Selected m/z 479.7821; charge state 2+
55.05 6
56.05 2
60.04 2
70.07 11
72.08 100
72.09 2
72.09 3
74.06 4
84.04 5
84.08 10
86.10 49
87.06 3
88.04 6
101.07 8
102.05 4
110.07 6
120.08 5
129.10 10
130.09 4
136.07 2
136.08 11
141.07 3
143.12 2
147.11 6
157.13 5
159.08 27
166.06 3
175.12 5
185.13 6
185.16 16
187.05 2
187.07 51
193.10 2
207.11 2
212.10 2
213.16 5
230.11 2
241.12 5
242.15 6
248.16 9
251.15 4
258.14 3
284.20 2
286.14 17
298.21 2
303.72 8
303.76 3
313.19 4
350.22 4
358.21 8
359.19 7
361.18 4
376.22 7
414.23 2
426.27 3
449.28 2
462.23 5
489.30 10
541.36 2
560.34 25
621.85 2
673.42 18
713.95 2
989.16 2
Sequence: DAVIAIQTK, 99%
Modified residues: none | Precursor mass error: +0.2 ppm | Intensity explained: 78% | Cleavages seen: 7 of 8 | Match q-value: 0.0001 | Organism: Fructobacillus tropaeoli | Order not fixed by the main ion series: D1-A2
Annotation: imm(V) = 72.08; imm(T) = 74.06; imm(Q-NH3) = 84.04; imm(K-NH3) = 84.08; imm(L/I) = 86.10; a1 = 88.04; imm(Q) = 101.07; y1-H2O = 129.10; y1-NH3 = 130.09; y1 = 147.11; internal IA-CO = 157.13; a2 = 159.08; internal IA = 185.13; internal VI-CO = 185.16; b2 = 187.07; internal VI = 213.16; internal QT = 230.11; internal IQ = 242.15; y2 = 248.16; a3 = 258.14; internal AVI = 284.20; b3 = 286.14; internal IAI = 298.21; internal AIQ = 313.19; y3-H2O = 358.21; y3-NH3 = 359.19; y3 = 376.22; internal IAIQ = 426.27; y4 = 489.30; y5 = 560.34; y6 = 673.42

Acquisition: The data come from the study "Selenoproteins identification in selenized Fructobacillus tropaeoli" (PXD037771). The biological source of the sample is Fructobacillus tropaeoli. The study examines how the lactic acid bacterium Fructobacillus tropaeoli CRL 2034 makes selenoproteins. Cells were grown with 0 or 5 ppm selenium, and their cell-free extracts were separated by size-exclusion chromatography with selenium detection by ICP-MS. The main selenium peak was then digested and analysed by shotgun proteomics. Conditions of this sample: strain: CRL 2034; material: cell-free extract; medium: MRSf; time: 24 h growth; extract: size-exclusion chromatography selenium peak fraction, trypsin digest. Protease for the digest: trypsin. Fragmentation by HCD; spectra measured on Q Exactive HF.